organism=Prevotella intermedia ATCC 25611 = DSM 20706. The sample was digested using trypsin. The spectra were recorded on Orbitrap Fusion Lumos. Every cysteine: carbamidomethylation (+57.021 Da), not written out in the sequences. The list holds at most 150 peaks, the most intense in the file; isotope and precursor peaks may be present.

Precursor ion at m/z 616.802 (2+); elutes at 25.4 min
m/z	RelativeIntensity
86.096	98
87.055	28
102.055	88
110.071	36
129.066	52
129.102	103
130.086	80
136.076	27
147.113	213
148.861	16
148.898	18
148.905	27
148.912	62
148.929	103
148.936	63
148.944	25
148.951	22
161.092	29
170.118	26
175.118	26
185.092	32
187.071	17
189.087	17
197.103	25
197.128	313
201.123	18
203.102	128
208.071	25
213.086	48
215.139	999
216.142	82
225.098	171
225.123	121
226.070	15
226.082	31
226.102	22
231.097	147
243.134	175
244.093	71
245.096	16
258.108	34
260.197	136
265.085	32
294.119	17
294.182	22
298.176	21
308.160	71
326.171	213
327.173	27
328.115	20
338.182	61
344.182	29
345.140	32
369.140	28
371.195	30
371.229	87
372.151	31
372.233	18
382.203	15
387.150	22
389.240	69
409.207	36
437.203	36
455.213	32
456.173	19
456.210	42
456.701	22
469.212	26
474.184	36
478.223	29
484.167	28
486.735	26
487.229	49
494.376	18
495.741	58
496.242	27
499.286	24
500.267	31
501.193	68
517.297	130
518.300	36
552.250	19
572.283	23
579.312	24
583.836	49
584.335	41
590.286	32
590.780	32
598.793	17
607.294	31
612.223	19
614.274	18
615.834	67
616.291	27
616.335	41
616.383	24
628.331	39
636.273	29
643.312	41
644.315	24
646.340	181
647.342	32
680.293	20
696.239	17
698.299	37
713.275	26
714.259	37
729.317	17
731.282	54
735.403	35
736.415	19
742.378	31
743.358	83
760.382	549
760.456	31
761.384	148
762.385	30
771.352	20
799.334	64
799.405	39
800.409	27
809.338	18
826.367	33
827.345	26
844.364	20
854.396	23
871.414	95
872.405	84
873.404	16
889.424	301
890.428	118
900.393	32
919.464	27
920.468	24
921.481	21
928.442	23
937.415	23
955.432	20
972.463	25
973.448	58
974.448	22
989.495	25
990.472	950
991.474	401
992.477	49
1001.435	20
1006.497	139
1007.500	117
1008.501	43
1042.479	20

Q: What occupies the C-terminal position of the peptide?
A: Lysine, written K.

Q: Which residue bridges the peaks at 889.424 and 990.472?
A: The gap equals 101.048 and corresponds to threonine (T), which has a residue mass of 101.048.

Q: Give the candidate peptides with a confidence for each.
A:
#1 EITENEQELK | secure

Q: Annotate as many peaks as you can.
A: 86.096 = imm. L/I, 87.055 = imm. N, 102.055 = a1, 129.102 = y1-H2O, 130.086 = y1-NH3, 147.113 = y1, 203.102 = int. TE-CO, 213.086 = int. TE-H2O, 215.139 = a2, 216.142 = a2 M+1, 225.123 = b2-H2O, 226.082 = int. EN-H2O, 231.097 = int. TE, 243.134 = b2, 244.093 = int. EN, 245.096 = int. EN M+1, 258.108 = int. EQ, 260.197 = y2, 326.171 = b3-H2O, 327.173 = b3-H2O M+1, 344.182 = b3, 345.140 = int. TEN, 369.140 = int. EQE-H2O, 371.195 = int. QEL, 371.229 = y3-H2O, 372.151 = int. NEQ, 372.233 = y3-H2O M+1, 387.150 = int. EQE, 389.240 = y3, 455.213 = b4-H2O, 474.184 = int. TENE, 486.735 = y8-H2O++, 487.229 = y8-NH3++, 495.741 = y8++, 496.242 = y8++ M+1, 499.286 = y4-H2O, 500.267 = y4-NH3, 501.193 = int. ENEQ, 517.297 = y4, 518.300 = y4 M+1, 628.331 = y5-H2O, 646.340 = y5, 647.342 = y5 M+1, 698.299 = b6-H2O, 742.378 = y6-H2O, 743.358 = y6-NH3, 760.382 = y6, 761.384 = y6 M+1, 762.385 = y6 M+2, 827.345 = b7-NH3, 844.364 = b7, 871.414 = y7-H2O, 872.405 = y7-NH3, 873.404 = y7-NH3 M+1, 889.424 = y7, 890.428 = y7 M+1, 972.463 = y8-H2O, 973.448 = y8-NH3, 974.448 = y8-NH3 M+1, 990.472 = y8, 991.474 = y8 M+1, 992.477 = y8 M+2
Probable co-eluting peptide: TSNEGVTM(+15.99)TFK, charge 2, m/z 615.79; its peaks: 189.087 = b2, 294.182 = y2, 643.312 = y5, 799.405 = y7, 928.442 = y8, 1042.479 = y9